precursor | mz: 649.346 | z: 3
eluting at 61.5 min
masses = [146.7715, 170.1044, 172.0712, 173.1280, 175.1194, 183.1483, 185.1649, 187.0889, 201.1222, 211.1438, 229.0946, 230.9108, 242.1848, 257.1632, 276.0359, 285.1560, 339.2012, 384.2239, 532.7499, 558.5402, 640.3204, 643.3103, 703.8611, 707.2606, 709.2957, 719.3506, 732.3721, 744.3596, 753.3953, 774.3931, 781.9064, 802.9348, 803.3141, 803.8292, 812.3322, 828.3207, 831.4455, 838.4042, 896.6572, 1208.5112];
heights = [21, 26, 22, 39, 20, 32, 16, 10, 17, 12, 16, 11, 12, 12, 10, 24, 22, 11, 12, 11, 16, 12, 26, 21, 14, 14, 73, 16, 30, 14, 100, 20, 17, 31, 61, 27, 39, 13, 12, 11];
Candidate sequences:
#1 GNLVVGGITYRPYH[Carbamidomethyl]SQK | very low, 35%
Observed mass: 1945.016 Da
Labelled peaks: 719.3506 = y5, 703.8611 = y11^2, 732.3721 = y12^2, 781.9064 = y13^2, 831.4455 = y14^2, 172.0712 = b2, 285.1560 = b3, 384.2239 = b4, 257.1632 = a3

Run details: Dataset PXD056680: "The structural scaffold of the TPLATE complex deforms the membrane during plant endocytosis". The biological source of the sample is Arabidopsis thaliana. Purified TPLATE complex crosslinked with DSSO in solution, reduced, alkylated, Trypsin/LysC digested; nanoLC on 50 cm μPAC C18 column, Orbitrap Fusion Lumos data-dependent acquisition with stepped HCD. The proteins were cleaved with trypsin.